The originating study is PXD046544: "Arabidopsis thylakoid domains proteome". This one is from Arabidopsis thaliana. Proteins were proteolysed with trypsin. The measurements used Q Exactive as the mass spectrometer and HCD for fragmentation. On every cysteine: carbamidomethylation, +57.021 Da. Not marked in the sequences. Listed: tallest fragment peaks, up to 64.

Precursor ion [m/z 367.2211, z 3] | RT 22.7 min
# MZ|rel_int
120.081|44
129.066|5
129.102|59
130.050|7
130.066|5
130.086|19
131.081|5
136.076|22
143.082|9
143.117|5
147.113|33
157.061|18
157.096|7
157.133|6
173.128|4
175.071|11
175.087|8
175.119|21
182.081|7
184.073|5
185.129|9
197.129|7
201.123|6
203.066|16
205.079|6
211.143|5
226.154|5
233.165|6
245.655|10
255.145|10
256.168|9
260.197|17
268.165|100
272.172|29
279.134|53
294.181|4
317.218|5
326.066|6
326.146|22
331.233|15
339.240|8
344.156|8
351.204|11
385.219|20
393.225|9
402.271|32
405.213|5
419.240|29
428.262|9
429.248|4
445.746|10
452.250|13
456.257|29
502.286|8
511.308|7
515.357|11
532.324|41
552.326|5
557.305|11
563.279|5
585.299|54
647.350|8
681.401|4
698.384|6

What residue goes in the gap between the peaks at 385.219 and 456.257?
The residue mass of alanine (A) is 71.037, which matches the gap of 71.038.

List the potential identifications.
1. RVEAEIAALK | 99%

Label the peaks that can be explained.
b2-NH3²⁺	120.08
y1-H2O	129.10
y1-NH3	130.09
y1	147.11
IAA internal	256.17
y2	260.20
y3	331.23
b3	385.22
y4	402.27
a4	428.26
b4	456.26
y5	515.36
a5	557.31
b5	585.30
b6	698.38

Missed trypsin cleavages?
After R1; 1 in total.